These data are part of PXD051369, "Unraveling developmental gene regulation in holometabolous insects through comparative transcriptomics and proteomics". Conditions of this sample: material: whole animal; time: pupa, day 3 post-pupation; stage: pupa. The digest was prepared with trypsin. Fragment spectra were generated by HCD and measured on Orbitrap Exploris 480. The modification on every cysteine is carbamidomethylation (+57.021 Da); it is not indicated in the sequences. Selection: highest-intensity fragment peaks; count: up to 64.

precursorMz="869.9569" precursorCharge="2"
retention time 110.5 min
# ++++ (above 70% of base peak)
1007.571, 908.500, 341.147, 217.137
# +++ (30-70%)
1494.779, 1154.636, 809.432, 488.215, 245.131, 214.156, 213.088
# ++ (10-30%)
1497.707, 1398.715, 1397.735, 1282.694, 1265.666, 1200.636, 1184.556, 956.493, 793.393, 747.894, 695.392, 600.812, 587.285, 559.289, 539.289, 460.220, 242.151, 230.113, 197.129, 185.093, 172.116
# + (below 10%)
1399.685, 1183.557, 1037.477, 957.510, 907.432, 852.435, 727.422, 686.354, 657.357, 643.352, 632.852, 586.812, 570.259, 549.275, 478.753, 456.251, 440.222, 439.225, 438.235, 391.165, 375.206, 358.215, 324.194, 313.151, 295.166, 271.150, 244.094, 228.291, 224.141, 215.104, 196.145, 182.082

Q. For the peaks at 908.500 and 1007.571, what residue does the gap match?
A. The match is valine (V): gap 99.071, residue mass 99.068.

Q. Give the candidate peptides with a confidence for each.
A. MLPDQFVVNRPFLY
Certainty: firm, 99%

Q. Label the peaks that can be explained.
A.
| m/z | ion |
|---|---|
| 182.082 | y1 |
| 185.093 | int(PD-CO) |
| 213.088 | int(PD) |
| 217.137 | a2 |
| 244.094 | int(DQ) |
| 245.131 | b2 |
| 271.150 | int(NR) |
| 295.166 | y2 |
| 341.147 | int(PDQ) |
| 358.215 | int(PFL) |
| 375.206 | int(QFV) |
| 391.165 | int(DQF) |
| 488.215 | int(PDQF) |
| 539.289 | y4 |
| 587.285 | int(PDQFV) |
| 600.812 | b10++ |
| 686.354 | int(PDQFVV) |
| 695.392 | y5 |
| 747.894 | y12++ |
| 809.432 | y6 |
| 908.500 | y7 |
| 1007.571 | y8 |
| 1154.636 | y9 |
| 1200.636 | b10 |
| 1265.666 | y10-NH3 |
| 1282.694 | y10 |
| 1397.735 | y11 |
| 1494.779 | y12 |

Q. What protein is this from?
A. Serpin-7 (100272173, C0J8F8), residues 364 to 377.